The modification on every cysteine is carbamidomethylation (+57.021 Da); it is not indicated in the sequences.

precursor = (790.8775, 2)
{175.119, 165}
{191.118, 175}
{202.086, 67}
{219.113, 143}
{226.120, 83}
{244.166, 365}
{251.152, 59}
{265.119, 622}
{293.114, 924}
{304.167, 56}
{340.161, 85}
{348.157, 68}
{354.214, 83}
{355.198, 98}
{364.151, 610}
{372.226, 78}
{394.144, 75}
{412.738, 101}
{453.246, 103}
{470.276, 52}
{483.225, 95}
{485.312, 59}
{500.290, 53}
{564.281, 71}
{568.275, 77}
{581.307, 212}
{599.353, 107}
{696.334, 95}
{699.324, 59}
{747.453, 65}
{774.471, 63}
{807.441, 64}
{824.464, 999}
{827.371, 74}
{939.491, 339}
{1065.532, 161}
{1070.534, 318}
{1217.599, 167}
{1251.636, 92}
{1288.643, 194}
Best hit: YEAFMDPQNLQPK
Match confidence: 99%
Also possible: none
Mods: none
Theoretical neutral mass: 1579.7341 Da
Precursor error: +4.0 ppm
Intensity explained: 82%
Bonds covered: 9 of 12
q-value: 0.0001
Precursor neutral mass: 1579.740 Da
Residues whose order the peaks leave open: Y1-E2, P7-Q8, P12-K13
Fragment ions:
- y7+, 824.464
- b2+, 293.114
- a2+, 265.119
- b3+, 364.151
- y2+, 244.166
- y8+, 939.491
- y9+, 1070.534
- int PQNLQ, 581.307
- y11+, 1288.643
- int AF-CO, 191.118
- y10+, 1217.599
- int AF, 219.113
- y5+, 599.353
- int PQNL, 453.246
- y7++, 412.738
- y3-NH3+, 355.198
- int PQN, 340.161
- y3-H2O+, 354.214
- int PQ, 226.120
- y3+, 372.226
- int FMD, 394.144
- int EAF, 348.157
- y7-NH3+, 807.441
- y4+, 485.312

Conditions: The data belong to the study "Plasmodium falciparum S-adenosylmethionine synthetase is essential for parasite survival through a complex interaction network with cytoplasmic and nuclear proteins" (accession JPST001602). Biotin labelling (50 µM); streptavidin bead enrichment; SP3 tryptic digestion; nanoLC on HSS-T3 C18 with a 40-min gradient; Orbitrap Exploris 480 positive-mode DDA Top10; label-free quantification in MaxQuant; three technical replicates. Digestion enzyme: trypsin. Fragmentation type: HCD.